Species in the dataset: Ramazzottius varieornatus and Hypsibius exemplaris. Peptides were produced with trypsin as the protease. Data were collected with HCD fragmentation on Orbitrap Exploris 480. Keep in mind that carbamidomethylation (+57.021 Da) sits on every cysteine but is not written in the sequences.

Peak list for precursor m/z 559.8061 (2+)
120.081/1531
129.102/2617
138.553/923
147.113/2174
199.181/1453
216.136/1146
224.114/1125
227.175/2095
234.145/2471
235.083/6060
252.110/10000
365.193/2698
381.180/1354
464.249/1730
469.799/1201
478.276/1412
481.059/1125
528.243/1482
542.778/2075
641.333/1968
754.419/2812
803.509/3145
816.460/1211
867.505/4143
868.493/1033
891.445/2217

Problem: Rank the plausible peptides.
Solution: NHLLIFM[+15.9949]SK (99%)

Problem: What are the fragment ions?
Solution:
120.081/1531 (Imm-F)
129.102/2617 (y1-H2O)
138.553/923 (?)
147.113/2174 (y1)
199.181/1453 (LL-CO internal)
216.136/1146 (y2-H2O)
224.114/1125 (a2)
227.175/2095 (LL internal)
234.145/2471 (y2)
235.083/6060 (b2-NH3)
252.110/10000 (b2)
365.193/2698 (b3)
381.180/1354 (y3)
464.249/1730 (y4-CH4SO)
469.799/1201 (?)
478.276/1412 (b4)
481.059/1125 (?)
528.243/1482 (y4)
542.778/2075 (?)
641.333/1968 (y5)
754.419/2812 (y6)
803.509/3145 (?)
816.460/1211 (?)
867.505/4143 (y7)
868.493/1033 (?)
891.445/2217 (?)

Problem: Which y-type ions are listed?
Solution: y1, y2, y3, y4, y5, y6 and y7.